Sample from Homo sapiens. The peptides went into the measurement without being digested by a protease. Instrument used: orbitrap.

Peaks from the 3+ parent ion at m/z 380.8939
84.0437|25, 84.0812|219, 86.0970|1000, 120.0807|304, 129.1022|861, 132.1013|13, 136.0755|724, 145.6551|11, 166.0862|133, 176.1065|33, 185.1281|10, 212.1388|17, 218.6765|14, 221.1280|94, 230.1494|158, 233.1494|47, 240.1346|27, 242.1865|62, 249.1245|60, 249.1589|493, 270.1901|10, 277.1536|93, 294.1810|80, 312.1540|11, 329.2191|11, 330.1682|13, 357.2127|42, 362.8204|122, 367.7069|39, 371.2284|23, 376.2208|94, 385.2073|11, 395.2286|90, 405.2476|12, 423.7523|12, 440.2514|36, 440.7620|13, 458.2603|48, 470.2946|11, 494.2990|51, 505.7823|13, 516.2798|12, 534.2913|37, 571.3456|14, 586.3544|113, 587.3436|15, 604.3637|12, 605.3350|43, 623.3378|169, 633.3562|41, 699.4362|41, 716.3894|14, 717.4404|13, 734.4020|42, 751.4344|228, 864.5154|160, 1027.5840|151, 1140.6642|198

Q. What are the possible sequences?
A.
1) LYLKEVTKF (high)

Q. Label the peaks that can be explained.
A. 84.0437: imm E-H2O, 84.0812: imm K-NH3, 86.0970: imm L/I, 120.0807: imm F, 136.0755: imm Y, 166.0862: y1, 212.1388: internal TK-H2O, 230.1494: internal TK, 242.1865: internal LK, 249.1589: a2, 277.1536: b2, 294.1810: y2, 312.1540: internal EVT-H2O, 329.2191: internal VTK, 330.1682: internal EVT, 357.2127: internal KEV, 367.7069: y6-NH3^2, 371.2284: internal LKE, 376.2208: y6^2, 395.2286: y3, 405.2476: internal YLK, 458.2603: internal KEVT, 470.2946: internal LKEV, 494.2990: y4, 505.7823: y8-NH3^2, 534.2913: internal YLKE, 605.3350: y5-H2O, 623.3378: y5, 734.4020: y6-NH3, 751.4344: y6, 864.5154: y7, 1027.5840: y8, 1140.6642: precursor